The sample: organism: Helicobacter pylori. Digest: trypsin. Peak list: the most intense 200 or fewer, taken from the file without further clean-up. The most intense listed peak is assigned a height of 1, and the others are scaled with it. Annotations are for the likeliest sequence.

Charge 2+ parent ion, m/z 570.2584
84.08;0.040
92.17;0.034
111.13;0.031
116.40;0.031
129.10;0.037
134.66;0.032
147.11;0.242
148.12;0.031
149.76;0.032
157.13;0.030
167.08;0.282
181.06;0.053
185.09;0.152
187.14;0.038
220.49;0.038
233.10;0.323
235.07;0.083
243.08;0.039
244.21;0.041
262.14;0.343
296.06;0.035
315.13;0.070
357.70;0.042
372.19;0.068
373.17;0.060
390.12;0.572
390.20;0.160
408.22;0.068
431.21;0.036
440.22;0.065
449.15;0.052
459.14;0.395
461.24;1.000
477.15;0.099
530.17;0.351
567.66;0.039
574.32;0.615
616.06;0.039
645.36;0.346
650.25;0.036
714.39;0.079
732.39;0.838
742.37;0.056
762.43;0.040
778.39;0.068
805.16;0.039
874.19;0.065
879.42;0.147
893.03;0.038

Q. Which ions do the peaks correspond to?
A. {"147.11": "y1 +K", "262.14": "y2 +D", "390.20": "y3 +Q", "461.24": "y4 +A", "574.32": "y5 +I", "645.36": "y6 +A", "732.39": "y7 +S", "879.42": "y8 +M(ox)", "440.22": "y8^2", "129.10": "y1-H2O", "372.19": "y3-H2O", "373.17": "y3-NH3", "714.39": "y7-H2O", "357.70": "y7-H2O^2", "408.22": "y8-CH4SO^2", "431.21": "y8-H2O^2", "243.08": "b2-H2O", "390.12": "b3-H2O", "477.15": "b4-H2O", "233.10": "a2", "235.07": "int. M(ox)S", "315.13": "int. AQD", "84.08": "imm K-NH3", "148.12": "y1 iso1"}

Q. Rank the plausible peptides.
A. EMM(ox)SAIAQDK (prob. 0.99)

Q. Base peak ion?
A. What appears at m/z 461.24 is y4, namely the last 4 residues (AQDK), charge 1+.

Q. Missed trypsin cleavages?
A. None were missed.

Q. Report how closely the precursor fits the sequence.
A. Compared with the calculated m/z (570.2572), the error amounts to +2.1 ppm.